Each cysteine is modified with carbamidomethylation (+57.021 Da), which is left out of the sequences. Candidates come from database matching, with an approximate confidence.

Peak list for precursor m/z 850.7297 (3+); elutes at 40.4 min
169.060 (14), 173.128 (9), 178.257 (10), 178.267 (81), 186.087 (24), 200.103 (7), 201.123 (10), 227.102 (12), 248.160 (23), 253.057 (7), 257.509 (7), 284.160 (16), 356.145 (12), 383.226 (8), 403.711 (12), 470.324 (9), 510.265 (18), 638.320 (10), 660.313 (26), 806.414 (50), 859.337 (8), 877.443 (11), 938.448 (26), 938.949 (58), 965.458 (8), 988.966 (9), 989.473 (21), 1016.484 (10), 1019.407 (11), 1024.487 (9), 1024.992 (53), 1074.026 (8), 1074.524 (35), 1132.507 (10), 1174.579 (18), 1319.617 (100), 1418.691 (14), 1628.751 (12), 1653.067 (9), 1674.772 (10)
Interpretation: GQMESSAEAQIVPEESAPAGAPHEK
Estimated confidence: 90%
Next best: none in contention
Modified residues: none
Chemical formula: C106H168N30O41S
Error: -1.2 ppm
From protein: Microtubule-associated protein (MAP2, A0A8I5R684)
Position in protein: 189-213
Annotated peaks: y13 (1319.617), y8 (806.414), y13 2+ (660.313), b2 (186.087), y4 (510.265), y14 (1418.691), b2-NH3 (169.060), y8 2+ (403.711), PEE internal (356.145), b10 (1019.407), y9 (877.443), y6 (638.320), b11 (1132.507), AGA internal (200.103)

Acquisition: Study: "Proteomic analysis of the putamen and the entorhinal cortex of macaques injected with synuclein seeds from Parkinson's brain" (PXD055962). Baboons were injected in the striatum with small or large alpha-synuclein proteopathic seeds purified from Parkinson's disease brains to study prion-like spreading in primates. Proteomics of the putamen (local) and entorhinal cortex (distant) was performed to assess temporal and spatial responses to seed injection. Experimental condition: organism: Papio (baboon). Protein digestion was performed with trypsin. Acquired on Orbitrap Fusion Lumos with HCD.